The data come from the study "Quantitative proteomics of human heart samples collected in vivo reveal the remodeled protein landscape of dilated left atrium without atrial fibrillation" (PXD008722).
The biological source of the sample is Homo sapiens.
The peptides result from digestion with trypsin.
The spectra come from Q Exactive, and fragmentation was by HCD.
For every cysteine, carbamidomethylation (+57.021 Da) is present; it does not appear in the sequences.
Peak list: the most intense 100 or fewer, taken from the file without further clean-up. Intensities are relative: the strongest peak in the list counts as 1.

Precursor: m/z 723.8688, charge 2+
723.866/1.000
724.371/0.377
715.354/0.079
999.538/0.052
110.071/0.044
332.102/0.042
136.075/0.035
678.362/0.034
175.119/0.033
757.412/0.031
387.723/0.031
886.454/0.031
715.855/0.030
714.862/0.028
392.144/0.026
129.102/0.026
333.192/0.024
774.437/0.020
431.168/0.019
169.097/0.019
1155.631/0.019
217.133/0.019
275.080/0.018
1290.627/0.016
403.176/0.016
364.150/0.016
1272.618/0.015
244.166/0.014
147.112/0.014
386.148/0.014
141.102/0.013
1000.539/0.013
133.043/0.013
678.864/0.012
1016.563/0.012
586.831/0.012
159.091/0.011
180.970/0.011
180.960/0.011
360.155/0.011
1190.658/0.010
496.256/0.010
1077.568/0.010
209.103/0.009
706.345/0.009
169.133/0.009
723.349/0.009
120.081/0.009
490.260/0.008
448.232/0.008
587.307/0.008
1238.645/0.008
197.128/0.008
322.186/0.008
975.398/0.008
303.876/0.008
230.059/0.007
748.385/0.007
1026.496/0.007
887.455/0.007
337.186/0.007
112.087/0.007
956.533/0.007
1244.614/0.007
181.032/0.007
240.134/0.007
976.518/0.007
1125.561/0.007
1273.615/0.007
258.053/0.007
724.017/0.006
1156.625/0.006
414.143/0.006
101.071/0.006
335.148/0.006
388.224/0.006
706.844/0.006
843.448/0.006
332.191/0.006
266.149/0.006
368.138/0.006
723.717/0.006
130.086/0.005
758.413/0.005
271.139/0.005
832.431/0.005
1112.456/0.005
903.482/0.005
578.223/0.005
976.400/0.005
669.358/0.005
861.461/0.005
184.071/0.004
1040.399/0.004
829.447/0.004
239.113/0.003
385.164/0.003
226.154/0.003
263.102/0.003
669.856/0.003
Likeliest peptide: CNGVLEGIRICR (secure, 99%)
Formula: C58H103N21O18S2
Calculated mass: 1445.7231 Da
Error: -0.1 ppm
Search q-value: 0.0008
Observed mass: 1445.723 Da
Annotation: 112.087 -> imm. R-NH3; 133.043 -> a1; 175.119 -> y1; 258.053 -> b2-NH3; 271.139 -> internal NGV; 275.080 -> b2; 332.102 -> b3; 335.148 -> y2; 387.723 -> y6++; 388.224 -> y6++ isotope; 403.176 -> a4; 414.143 -> b4-NH3; 431.168 -> b4; 448.232 -> y3; 586.831 -> y10++; 587.307 -> y4-NH3; 714.862 -> prec-H2O++; 715.354 -> prec-NH3++; 715.855 -> prec-NH3++ isotope; 723.866 -> prec++; 724.371 -> prec++ isotope; 757.412 -> y6-NH3; 758.413 -> y6-NH3 isotope; 774.437 -> y6; 886.454 -> y7-NH3; 887.455 -> y7-NH3 isotope; 903.482 -> y7; 999.538 -> y8-NH3; 1000.539 -> y8-NH3 isotope; 1016.563 -> y8; 1155.631 -> y10-NH3; 1156.625 -> y10-NH3 isotope; 1244.614 -> a11; 1272.618 -> b11; 1273.615 -> b11 isotope